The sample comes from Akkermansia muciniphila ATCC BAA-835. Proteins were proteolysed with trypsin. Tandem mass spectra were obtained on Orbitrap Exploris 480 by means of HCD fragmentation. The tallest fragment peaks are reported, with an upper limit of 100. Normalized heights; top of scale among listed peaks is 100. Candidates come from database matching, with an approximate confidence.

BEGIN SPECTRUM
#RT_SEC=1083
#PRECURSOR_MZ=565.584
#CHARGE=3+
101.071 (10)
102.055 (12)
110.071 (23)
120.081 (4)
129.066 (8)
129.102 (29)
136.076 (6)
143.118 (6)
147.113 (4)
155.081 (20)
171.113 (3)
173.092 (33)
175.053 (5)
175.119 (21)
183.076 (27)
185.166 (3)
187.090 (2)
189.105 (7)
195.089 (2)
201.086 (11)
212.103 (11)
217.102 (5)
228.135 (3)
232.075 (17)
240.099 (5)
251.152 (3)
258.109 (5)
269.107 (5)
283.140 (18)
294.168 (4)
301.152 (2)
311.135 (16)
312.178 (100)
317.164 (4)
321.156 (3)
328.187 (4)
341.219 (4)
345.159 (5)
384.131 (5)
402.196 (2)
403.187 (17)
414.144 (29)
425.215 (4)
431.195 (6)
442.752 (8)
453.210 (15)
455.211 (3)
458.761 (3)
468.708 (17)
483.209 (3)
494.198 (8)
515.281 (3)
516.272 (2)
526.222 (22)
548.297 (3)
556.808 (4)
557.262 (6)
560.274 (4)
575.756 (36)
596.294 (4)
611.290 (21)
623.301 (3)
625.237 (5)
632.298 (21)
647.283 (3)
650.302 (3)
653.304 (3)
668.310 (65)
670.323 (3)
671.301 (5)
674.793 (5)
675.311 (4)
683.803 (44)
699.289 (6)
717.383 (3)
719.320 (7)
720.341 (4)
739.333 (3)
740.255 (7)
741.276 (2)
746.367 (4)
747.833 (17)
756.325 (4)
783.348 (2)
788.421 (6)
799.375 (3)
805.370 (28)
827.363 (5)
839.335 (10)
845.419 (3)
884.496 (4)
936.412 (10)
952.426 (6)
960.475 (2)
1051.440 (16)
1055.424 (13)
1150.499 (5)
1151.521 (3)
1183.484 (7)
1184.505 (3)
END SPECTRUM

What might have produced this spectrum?
EAGACLVDMHGPSDHR
Estimated confidence: 99%
Other contenders: none found

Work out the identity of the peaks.
| m/z | ion |
|---|---|
| 175.12 | y1 |
| 312.18 | y2 |
| 611.29 | y5 |
| 668.31 | y6 |
| 805.37 | y7 |
| 403.19 | y7 2+ |
| 936.41 | y8 |
| 468.71 | y8 2+ |
| 1051.44 | y9 |
| 526.22 | y9 2+ |
| 1150.50 | y10 |
| 575.76 | y10 2+ |
| 632.30 | y11 2+ |
| 683.80 | y12 2+ |
| 719.32 | y13 2+ |
| 747.83 | y14 2+ |
| 783.35 | y15 2+ |
| 201.09 | b2 |
| 258.11 | b3 |
| 294.17 | y2-H2O |
| 650.30 | y6-H2O |
| 623.30 | y11-H2O 2+ |
| 674.79 | y12-H2O 2+ |
| 183.08 | b2-H2O |
| 240.10 | b3-H2O |
| 311.14 | b4-H2O |
| 414.14 | b5-H2O |
| 102.06 | a1 |
| 173.09 | a2 |
| 101.07 | internal AG-CO |
| 129.07 | internal AG |
| 155.08 | internal GP |
| 175.05 | internal AC |
| 189.11 | internal CL-CO |
| 195.09 | internal HG |
| 217.10 | internal CL |
| 232.08 | internal GAC |
| 269.11 | internal MH |
| 328.19 | internal LVD |
| 345.16 | internal GACL |
| 384.13 | internal DMH |
| 431.20 | internal CLVD |
| 110.07 | H immonium |